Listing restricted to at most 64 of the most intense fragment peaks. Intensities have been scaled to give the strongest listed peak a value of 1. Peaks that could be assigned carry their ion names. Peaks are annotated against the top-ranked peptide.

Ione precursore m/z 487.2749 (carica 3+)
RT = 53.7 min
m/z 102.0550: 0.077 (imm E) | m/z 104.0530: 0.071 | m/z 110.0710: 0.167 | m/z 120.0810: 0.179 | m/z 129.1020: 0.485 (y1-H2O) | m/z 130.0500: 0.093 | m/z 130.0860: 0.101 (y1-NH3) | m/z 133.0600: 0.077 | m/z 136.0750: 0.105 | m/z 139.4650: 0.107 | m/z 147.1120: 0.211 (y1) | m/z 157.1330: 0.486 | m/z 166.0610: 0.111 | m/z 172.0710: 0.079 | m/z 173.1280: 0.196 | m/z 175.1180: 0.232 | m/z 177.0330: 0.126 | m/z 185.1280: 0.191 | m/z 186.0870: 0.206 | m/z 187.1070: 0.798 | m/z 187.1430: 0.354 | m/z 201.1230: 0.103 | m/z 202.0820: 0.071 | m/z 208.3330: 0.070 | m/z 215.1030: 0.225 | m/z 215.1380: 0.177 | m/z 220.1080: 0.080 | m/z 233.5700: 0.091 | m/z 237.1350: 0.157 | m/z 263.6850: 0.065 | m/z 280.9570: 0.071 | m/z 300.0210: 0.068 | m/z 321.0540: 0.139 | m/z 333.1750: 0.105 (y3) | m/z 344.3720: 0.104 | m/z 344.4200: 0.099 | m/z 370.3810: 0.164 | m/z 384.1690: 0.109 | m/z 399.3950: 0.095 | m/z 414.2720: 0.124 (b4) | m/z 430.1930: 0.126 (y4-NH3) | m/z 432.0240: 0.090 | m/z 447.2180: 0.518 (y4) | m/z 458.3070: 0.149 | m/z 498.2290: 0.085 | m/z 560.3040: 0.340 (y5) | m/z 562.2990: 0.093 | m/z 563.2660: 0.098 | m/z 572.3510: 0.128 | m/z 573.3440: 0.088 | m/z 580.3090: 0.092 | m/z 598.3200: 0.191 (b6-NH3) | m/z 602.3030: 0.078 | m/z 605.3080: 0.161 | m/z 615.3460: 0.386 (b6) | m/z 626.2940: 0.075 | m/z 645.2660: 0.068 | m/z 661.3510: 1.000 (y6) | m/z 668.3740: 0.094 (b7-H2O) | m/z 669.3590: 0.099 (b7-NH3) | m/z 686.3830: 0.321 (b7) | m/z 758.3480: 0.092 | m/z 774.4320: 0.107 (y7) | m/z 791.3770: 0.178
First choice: KTIASNAITINGEK
Estimated probability: 99%
Modified residues: none | Chemical formula: C62H110N18O22 | Mass error: -0.9 ppm | Share of listed intensity explained: 38% | Observed mass: 1458.803 Da | Order taken from the database: K1-A4, S5-N6, G12-E13

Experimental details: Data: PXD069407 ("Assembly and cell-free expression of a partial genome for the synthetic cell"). A multicistronic plasmid carrying several genes relevant to a synthetic cell, forming a partial minimal genome, was expressed in the recombinant PURE cell-free system. Conditions of this sample: material: cell-free expression reaction (PURE system); time: 16 h at 37 °C; extract: tryptic digest. Cleaved with trypsin. Analysis was carried out on Q Exactive.